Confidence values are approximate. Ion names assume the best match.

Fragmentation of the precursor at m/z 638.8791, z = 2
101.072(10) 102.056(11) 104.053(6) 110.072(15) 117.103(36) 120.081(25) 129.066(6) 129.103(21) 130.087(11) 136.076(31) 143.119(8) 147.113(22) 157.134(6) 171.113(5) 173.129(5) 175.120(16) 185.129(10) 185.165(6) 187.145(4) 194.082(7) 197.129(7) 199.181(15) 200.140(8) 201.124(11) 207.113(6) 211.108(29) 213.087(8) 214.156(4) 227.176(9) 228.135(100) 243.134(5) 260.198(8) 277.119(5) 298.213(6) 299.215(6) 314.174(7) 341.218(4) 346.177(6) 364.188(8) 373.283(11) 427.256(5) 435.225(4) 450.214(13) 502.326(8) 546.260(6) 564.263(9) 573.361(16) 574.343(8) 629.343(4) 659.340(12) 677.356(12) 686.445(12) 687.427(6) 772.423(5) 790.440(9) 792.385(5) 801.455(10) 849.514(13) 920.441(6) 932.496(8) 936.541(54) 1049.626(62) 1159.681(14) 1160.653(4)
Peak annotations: 101.072 is Q immonium | 102.056 is E immonium | 129.103 is y1-H2O | 130.087 is y1-NH3 | 136.076 is Y immonium | 147.113 is y1 | 157.134 is internal LA-CO | 173.129 is internal IS-CO | 185.129 is internal LA | 199.181 is internal LL-CO | 200.140 is a2 | 201.124 is internal IS | 211.108 is b2-NH3 | 227.176 is internal LL | 228.135 is b2 | 243.134 is internal EL | 260.198 is y2 | 314.174 is internal LAE | 341.218 is b3 | 346.177 is internal ISY-H2O | 364.188 is internal ISY | 373.283 is y3 | 427.256 is internal LAEL | 435.225 is internal SYLA | 502.326 is y4 | 573.361 is y5 | 686.445 is y6 | 849.514 is y7 | 936.541 is y8 | 1049.626 is y9 | 1159.681 is y10-H2O | 1160.653 is y10-NH3
Matches:
1) VQISYLAELLK (99%)
Modified residues: none | Monoisotopic mass: 1275.7438 Da | Explained intensity: 65% | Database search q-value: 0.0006 | Protein match: Probable 26S proteasome regulatory subunit rpn-6.2 (25N14.45, Q586L6) | Protein positions: 348-358 | Neutral mass: 1275.744 Da | Stretches of unproven order: V1-Q2

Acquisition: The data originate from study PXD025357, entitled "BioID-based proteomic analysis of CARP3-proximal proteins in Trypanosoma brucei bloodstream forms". In terms of species, the sample is from Trypanosoma brucei. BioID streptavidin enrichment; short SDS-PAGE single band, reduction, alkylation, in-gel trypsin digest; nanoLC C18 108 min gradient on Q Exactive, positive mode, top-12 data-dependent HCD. Recorded for this sample: material: cells; time: bloodstream form. Digest: trypsin. Instrument of acquisition: Q Exactive. Fragment peaks have been charge-reduced to 1+ wherever their charge could be determined.